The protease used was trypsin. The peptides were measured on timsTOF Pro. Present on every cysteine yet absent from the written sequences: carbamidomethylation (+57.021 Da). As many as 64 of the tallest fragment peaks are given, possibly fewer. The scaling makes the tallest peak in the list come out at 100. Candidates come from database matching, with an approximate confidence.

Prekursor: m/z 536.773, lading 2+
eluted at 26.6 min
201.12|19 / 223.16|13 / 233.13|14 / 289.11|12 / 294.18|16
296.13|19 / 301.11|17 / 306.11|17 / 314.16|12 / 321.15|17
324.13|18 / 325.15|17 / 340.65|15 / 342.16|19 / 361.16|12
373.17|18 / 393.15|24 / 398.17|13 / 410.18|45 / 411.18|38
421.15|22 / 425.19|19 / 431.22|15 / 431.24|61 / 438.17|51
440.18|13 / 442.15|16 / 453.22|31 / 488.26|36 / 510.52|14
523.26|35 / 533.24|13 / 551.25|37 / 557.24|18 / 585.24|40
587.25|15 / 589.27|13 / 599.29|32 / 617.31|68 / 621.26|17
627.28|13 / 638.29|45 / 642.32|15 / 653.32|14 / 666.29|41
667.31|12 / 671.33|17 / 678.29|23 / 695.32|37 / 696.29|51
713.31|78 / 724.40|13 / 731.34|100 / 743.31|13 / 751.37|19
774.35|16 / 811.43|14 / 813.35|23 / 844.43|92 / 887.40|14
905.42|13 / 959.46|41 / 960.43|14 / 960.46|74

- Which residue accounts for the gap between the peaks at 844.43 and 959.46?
  Peak-to-peak difference 115.03; matches aspartate (D), residue mass 115.03.

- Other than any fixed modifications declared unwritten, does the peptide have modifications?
  No, there is none to report.

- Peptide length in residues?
  9 residues long.

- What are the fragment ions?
  - 294.18: y2 +FK
- 431.24: y3 +H
- 488.26: y4 +G
- 617.31: y5 +E
- 731.34: y6 +N
- 844.43: y7 +I
- 959.46: y8 +D
- 642.32: b6
- 599.29: y5-H2O
- 201.12: a2
- 324.13: int(EGH)
- 342.16: int(GHF)
- 438.17: int(NEGH)

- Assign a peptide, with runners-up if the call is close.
  LDINEGHFK
How sure: 99%
Lower-ranked matches: none in contention

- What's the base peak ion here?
  m/z 731.34 is assigned as y6, that is, the last 6 residues (NEGHFK), charge 1+.

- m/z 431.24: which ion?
  m/z: 431.24 | Ion: y3 | Description: the last 3 residues (HFK), charge 1+

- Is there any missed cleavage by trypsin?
  None.